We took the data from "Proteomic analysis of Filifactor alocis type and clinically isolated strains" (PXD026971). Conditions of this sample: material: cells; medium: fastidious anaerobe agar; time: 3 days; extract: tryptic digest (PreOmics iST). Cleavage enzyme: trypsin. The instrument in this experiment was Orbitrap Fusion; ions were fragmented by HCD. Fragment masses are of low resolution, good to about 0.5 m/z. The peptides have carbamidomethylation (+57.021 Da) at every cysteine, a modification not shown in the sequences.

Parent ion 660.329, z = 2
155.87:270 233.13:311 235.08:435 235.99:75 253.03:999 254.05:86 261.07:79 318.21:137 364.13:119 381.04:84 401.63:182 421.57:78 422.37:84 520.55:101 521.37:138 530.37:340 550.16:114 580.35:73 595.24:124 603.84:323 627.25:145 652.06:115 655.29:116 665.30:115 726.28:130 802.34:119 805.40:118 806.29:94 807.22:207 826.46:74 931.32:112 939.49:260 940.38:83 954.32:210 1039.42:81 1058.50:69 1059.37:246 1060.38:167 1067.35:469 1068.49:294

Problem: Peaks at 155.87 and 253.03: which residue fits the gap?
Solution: The gap is 97.16, which matches proline (P), residue mass 97.05.

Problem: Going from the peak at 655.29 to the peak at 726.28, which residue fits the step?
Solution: The gap is 70.99, which matches alanine (A), residue mass 71.04.

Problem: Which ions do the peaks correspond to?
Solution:
y(2) 253.03
b(10) 1067.35
y(2)-H2O 235.08
y(10)++ 530.37
y(11)++ 603.84
a(2) 233.13
b(10) iso1 1068.49
y(1) 155.87
b(9) 939.49
y(10) 1059.37
y(7)++ 401.63
y(10) iso1 1060.38
a(6) 627.25
y(10)-H2O++ 521.37
b(3) 318.21
b(7) 726.28
y(3)-NH3 364.13
y(7) 802.34
b(6) 655.29
y(6) 665.30
y(8) 931.32
y(3) 381.04
b(9) iso1 940.38
b(2) 261.07

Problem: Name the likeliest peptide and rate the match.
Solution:
- IFGAEHANVQPH [99%]